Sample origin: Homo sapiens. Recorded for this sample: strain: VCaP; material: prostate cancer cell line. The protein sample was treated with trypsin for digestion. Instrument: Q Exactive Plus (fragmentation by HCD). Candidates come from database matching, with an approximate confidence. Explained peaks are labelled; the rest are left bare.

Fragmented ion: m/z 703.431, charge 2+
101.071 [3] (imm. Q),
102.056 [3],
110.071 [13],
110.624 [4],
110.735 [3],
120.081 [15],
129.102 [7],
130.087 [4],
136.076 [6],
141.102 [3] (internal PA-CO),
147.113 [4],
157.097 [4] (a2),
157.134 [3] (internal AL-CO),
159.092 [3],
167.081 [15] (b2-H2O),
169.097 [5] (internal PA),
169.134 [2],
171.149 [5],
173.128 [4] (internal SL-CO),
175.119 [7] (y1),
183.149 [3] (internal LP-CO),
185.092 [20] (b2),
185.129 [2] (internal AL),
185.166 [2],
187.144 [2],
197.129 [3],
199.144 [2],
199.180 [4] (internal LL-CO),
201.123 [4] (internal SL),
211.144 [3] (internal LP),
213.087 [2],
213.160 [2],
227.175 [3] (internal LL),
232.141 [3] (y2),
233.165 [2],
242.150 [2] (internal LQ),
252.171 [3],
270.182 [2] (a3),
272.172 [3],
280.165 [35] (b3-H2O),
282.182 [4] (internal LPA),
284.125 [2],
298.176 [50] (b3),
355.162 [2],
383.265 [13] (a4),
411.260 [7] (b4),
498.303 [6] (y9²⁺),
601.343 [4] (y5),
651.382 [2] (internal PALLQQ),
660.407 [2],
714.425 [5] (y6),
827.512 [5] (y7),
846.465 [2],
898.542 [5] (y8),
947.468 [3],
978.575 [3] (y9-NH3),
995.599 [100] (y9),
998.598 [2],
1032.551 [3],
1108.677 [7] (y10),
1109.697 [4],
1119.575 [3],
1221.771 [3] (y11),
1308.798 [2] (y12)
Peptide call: PSLLPALLQQIGR, probability 99%
Molecular formula: C64H112N18O17
Theoretical neutral mass: 1404.8453 Da
Share of listed intensity explained: 75%
Neutral mass: 1404.847 Da